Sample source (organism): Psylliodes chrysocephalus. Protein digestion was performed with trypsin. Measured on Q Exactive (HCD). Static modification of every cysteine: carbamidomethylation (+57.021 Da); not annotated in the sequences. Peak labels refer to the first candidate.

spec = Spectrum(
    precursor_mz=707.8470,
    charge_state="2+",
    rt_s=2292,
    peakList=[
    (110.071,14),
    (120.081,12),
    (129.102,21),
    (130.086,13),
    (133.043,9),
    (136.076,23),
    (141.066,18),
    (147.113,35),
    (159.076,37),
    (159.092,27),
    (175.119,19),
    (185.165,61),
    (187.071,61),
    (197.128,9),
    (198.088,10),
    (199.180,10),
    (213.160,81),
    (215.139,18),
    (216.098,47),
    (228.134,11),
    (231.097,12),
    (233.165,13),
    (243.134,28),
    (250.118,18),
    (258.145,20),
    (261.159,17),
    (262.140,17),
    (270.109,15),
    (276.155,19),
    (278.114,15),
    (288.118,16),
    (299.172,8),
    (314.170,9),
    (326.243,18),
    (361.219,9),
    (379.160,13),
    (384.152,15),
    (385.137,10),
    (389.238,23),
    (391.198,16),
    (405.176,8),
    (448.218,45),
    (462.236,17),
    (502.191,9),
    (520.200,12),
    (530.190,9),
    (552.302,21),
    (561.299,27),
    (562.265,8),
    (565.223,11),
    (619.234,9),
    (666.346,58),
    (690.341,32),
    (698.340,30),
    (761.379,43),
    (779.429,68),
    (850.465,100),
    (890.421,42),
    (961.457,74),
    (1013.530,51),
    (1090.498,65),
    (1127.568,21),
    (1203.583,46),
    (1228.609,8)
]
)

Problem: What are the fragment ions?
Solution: 147.113 y1 +K | 276.155 y2 +E | 389.238 y3 +L | 552.302 y4 +Y | 666.346 y5 +N | 779.429 y6 +I | 850.465 y7 +A | 1013.530 y8 +Y | 1127.568 y9 +N | 1228.609 y10 +T | 187.071 b2 +GE | 288.118 b3 +T | 565.223 b5 +NY | 129.102 y1-H2O | 130.086 y1-NH3 | 258.145 y2-H2O | 270.109 b3-H2O | 384.152 b4-H2O | 385.137 b4-NH3 | 619.234 b6-NH3 | 159.076 a2 | 299.172 int AIN | 379.160 int TNY | 391.198 int INY | 462.236 int NYAI | 136.076 immonium Y

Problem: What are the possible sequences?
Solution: GETNYAINYLEK (confidence 0.99)
Probably co-isolated: VLLEAEAEAESVR, 2+, precursor 708.37. Ions: 175.119 y1 | 213.160 b2 | 326.243 b3 | 361.219 y3 | 561.299 y5 | 690.341 y6 | 761.379 y7 | 890.421 y8 | 961.457 y9 | 1090.498 y10 | 1203.583 y11